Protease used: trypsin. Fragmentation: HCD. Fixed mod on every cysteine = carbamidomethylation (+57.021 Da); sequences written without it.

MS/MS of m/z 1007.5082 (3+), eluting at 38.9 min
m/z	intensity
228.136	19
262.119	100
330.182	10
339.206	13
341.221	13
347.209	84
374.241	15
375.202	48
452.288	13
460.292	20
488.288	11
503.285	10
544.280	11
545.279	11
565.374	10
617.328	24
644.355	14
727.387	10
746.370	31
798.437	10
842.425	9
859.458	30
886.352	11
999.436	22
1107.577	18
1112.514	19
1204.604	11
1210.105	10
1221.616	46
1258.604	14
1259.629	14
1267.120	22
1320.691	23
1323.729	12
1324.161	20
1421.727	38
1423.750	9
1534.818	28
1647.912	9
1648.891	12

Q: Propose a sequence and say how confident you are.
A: FGGLINNQDYNHLLTVNTFIENENIK
Estimated confidence: 99%

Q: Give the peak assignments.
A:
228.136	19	IN internal
262.119	100	b3
330.182	10	?
339.206	13	?
341.221	13	LIN internal
347.209	84	a4
374.241	15	y3
375.202	48	b4
452.288	13	?
460.292	20	a5
488.288	11	b5
503.285	10	y4
544.280	11	?
545.279	11	y9-18^2+
565.374	10	?
617.328	24	y5
644.355	14	?
727.387	10	?
746.370	31	y6
798.437	10	?
842.425	9	y7-17
859.458	30	y7
886.352	11	?
999.436	22	?
1107.577	18	y9
1112.514	19	?
1204.604	11	?
1210.105	10	y20^2+
1221.616	46	y10
1258.604	14	y21-17^2+
1259.629	14	b22^2+
1267.120	22	y21^2+
1320.691	23	y11
1323.729	12	?
1324.161	20	b23^2+
1421.727	38	y12
1423.750	9	?
1534.818	28	y13
1647.912	9	y14
1648.891	12	?

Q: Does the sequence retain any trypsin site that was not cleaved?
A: It has none.